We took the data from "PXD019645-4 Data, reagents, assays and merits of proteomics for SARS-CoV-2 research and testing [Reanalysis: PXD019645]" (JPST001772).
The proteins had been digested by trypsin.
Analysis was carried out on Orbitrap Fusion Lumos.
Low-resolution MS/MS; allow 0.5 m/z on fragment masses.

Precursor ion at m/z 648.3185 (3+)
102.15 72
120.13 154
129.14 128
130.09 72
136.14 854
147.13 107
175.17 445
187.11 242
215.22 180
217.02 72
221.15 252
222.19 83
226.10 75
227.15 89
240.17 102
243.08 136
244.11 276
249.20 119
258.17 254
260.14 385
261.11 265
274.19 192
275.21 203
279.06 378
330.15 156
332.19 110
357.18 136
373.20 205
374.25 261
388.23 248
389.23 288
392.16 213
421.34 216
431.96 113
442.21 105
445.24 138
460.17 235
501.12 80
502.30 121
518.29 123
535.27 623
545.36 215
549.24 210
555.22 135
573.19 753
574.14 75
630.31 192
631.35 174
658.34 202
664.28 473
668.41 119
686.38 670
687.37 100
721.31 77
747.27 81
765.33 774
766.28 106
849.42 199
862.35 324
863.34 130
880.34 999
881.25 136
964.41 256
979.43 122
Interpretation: KDSEILYDVDTENFVR
Reliability: 0.99
Alternatives: none
Chemical formula: C85H131N21O31
Explained intensity: 58%
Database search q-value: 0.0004
Residues whose order the peaks leave open: K1-D2, S3-E4
Identified fragments: 175.17 -> y1 | 274.19 -> y2 | 421.34 -> y3 | 535.27 -> y4 | 664.28 -> y5 | 765.33 -> y6 | 880.34 -> y7 | 979.43 -> y8 | 244.11 -> b2 | 460.17 -> b4 | 573.19 -> b5 | 686.38 -> b6 | 849.42 -> b7 | 964.41 -> b8 | 518.29 -> y4-NH3 | 862.35 -> y7-H2O | 226.10 -> b2-H2O | 442.21 -> b4-H2O | 555.22 -> b5-H2O | 668.41 -> b6-H2O | 658.34 -> a6 | 120.13 -> imm F | 136.14 -> imm Y | 574.14 -> b5 13C | 687.37 -> b6 13C | 766.28 -> y6 13C | 881.25 -> y7 13C